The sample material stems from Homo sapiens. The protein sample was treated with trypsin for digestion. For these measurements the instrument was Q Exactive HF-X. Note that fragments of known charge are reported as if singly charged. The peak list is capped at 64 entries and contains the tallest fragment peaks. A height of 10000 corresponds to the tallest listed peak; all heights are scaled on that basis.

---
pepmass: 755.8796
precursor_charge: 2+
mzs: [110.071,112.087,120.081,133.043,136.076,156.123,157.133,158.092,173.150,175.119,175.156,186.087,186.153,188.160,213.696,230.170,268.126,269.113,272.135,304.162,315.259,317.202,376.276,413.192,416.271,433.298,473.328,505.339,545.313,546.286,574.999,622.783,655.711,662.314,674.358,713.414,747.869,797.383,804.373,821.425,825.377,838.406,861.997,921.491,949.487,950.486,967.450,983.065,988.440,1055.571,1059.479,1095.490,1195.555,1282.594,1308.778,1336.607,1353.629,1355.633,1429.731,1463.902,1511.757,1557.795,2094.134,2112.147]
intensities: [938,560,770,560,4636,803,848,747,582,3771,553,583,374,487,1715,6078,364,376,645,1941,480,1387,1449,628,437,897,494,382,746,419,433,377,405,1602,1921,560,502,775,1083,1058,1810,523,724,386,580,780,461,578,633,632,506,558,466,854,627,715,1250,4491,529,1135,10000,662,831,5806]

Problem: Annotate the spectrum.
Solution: 175.119 -> y1; 1095.490 -> y8; 317.202 -> b1; 416.271 -> b2; 545.313 -> b3; 674.358 -> b4; 821.425 -> b5; 949.487 -> b6; 158.092 -> y1-NH3; 272.135 -> y2-NH3; 921.491 -> a6; 112.087 -> imm R-NH3; 120.081 -> imm F; 133.043 -> imm C(cam); 230.170 -> intact tag

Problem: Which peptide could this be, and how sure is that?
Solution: [+229.1629]-SVEEFQC[+57.0215]LNR
ID confidence: very high